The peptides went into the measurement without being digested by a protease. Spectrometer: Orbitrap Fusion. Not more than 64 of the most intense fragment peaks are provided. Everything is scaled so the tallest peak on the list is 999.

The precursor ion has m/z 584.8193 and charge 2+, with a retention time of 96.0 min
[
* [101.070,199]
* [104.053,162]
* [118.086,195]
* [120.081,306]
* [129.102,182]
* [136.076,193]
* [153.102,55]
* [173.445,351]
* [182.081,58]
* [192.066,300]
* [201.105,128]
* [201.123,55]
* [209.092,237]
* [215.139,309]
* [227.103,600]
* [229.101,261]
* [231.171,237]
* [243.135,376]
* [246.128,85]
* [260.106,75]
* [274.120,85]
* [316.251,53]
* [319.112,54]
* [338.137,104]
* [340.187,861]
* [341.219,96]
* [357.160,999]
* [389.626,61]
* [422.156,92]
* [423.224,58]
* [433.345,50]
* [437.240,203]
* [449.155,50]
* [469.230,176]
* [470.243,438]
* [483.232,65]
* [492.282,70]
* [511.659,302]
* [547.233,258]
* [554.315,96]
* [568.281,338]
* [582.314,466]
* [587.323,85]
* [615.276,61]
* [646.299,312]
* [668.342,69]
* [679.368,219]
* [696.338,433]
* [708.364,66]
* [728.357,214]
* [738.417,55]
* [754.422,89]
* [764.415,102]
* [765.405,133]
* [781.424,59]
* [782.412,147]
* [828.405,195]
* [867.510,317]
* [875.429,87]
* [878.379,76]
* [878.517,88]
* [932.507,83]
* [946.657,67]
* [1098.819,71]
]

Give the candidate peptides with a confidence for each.
IEPELPMQLV
Posterior probability: 99%

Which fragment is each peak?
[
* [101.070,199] [Imm-Q]
* [104.053,162] [Imm-M]
* [118.086,195] [y1]
* [120.081,306] [n/a]
* [129.102,182] [n/a]
* [136.076,193] [n/a]
* [153.102,55] [n/a]
* [173.445,351] [n/a]
* [182.081,58] [n/a]
* [192.066,300] [n/a]
* [201.105,128] [n/a]
* [201.123,55] [n/a]
* [209.092,237] [n/a]
* [215.139,309] [a2]
* [227.103,600] [n/a]
* [229.101,261] [n/a]
* [231.171,237] [y2]
* [243.135,376] [b2]
* [246.128,85] [n/a]
* [260.106,75] [n/a]
* [274.120,85] [n/a]
* [316.251,53] [n/a]
* [319.112,54] [n/a]
* [338.137,104] [n/a]
* [340.187,861] [b3]
* [341.219,96] [y3-18]
* [357.160,999] [int. PMQ]
* [389.626,61] [n/a]
* [422.156,92] [n/a]
* [423.224,58] [n/a]
* [433.345,50] [n/a]
* [437.240,203] [int. PELP]
* [449.155,50] [n/a]
* [469.230,176] [b4]
* [470.243,438] [int. LPMQ]
* [483.232,65] [n/a]
* [492.282,70] [n/a]
* [511.659,302] [n/a]
* [547.233,258] [n/a]
* [554.315,96] [n/a]
* [568.281,338] [int. PELPM]
* [582.314,466] [b5]
* [587.323,85] [y5]
* [615.276,61] [n/a]
* [646.299,312] [n/a]
* [668.342,69] [n/a]
* [679.368,219] [b6]
* [696.338,433] [int. PELPMQ]
* [708.364,66] [n/a]
* [728.357,214] [n/a]
* [738.417,55] [n/a]
* [754.422,89] [n/a]
* [764.415,102] [n/a]
* [765.405,133] [n/a]
* [781.424,59] [n/a]
* [782.412,147] [n/a]
* [828.405,195] [n/a]
* [867.510,317] [n/a]
* [875.429,87] [n/a]
* [878.379,76] [n/a]
* [878.517,88] [n/a]
* [932.507,83] [n/a]
* [946.657,67] [n/a]
* [1098.819,71] [n/a]
]

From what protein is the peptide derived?
Nuclear pore membrane glycoprotein 210 (NUP210, Q8TEM1), residues 819 to 828.

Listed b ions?
b2, b3, b4, b5 and b6.

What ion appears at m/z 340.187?
The peak at m/z 340.187 is assigned to b3, which represents the first 3 residues (IEP), charge 1+.

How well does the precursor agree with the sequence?
m/z (calc) = 584.8177; error = +2.7 ppm.